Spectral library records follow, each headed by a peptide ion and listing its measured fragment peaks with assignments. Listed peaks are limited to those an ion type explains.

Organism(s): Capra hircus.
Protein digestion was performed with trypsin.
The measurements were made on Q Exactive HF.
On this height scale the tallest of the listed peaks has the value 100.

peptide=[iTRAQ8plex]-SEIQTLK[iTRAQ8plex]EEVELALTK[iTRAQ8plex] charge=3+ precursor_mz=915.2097
{305.208, 44} tag ion
{392.240, 47} b1
{451.314, 74} y1
{493.287, 22} a2
{521.283, 100} b2
{552.364, 65} y2
{634.367, 62} b3
{665.446, 35} y3
{736.486, 42} y4
{762.425, 62} b4
{769.452, 24} b8++
{833.973, 45} b9++
{845.461, 31} b5-H2O
{849.563, 19} y5
{863.472, 38} b5
{948.026, 62} b11++
{958.547, 21} b6-H2O
{976.560, 39} b6
{1004.571, 25} b12++
{1005.065, 35} b12++ iso1
Reliability: 99%

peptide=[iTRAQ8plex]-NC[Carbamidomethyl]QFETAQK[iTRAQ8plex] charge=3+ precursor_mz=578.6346
{101.071, 33} imm(Q)
{102.055, 29} imm(E)
{133.043, 30} imm(C(cam))
{305.208, 24} tag ion
{419.252, 100} b1
{451.314, 72} y1
{551.288, 15} a2
{562.349, 36} y2-NH3
{650.414, 20} y3
{679.350, 18} a3
{707.344, 80} b3
{826.418, 13} a4
{854.409, 25} b4
Reliability: 90%

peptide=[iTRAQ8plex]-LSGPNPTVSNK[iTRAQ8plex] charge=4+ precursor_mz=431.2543
{305.210, 83} tag ion
{418.293, 100} b1
{451.315, 68} y1
{487.317, 27} b2-H2O
{505.324, 34} b2
{544.336, 32} b3-H2O
{548.333, 14} y2-NH3
{562.346, 74} b3
{565.358, 29} y2
{652.390, 66} y3
{751.460, 16} y4
{773.441, 46} b5
Reliability: 99%

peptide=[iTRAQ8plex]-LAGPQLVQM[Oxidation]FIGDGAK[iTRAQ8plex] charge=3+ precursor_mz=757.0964
{101.071, 43} imm(Q)
{305.210, 58} tag ion
{418.294, 62} b1
{451.316, 71} y1
{489.330, 58} b2
{522.353, 34} y2
{546.352, 71} b3
{751.418, 62} y5
{771.461, 100} b5
{884.546, 66} b6
Reliability: 99%

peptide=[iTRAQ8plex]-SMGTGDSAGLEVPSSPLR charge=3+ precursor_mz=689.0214
{102.055, 14} imm(E)
{171.114, 10} internal GL
{175.119, 29} y1
{328.691, 10} y6++
{368.230, 21} y3-NH3
{385.257, 11} y3
{392.241, 19} b1
{523.279, 14} b2
{559.319, 20} y5
{580.302, 11} b3
{639.343, 10} y6-NH3
{656.373, 100} y6
{755.441, 22} y7
{853.396, 24} b6
{884.487, 19} y8
{922.418, 13} b7-H2O
{940.427, 13} b7
{1068.485, 41} b9
Reliability: 99%